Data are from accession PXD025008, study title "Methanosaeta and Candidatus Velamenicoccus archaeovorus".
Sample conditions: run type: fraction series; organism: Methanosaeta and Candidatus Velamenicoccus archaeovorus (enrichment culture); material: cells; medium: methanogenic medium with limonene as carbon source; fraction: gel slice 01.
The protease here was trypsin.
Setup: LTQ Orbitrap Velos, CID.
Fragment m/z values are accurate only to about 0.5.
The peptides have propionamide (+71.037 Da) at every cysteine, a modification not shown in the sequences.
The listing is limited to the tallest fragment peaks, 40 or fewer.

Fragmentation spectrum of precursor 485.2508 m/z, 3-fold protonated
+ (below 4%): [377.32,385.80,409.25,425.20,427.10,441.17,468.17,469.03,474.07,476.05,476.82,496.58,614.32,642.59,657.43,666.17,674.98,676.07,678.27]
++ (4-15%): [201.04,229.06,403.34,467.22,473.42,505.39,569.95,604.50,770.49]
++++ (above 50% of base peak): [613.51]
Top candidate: DLSEQQLSHQLR
Match probability: 0.90
Modifications: none | Formula: C60H100N20O22 | Theoretical neutral mass: 1452.7321 Da | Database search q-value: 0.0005 | Precursor neutral mass: 1452.731 Da | Residues whose order the peaks leave open: D1-L2, Q5-R12
Ions assigned:
mz,ion
201.04,a_2
229.06,b_2
427.10,b_4-H2O
505.39,y_8(2+)
569.95,y_9(2+)
604.50,y_10-H2O(2+)
613.51,y_10(2+)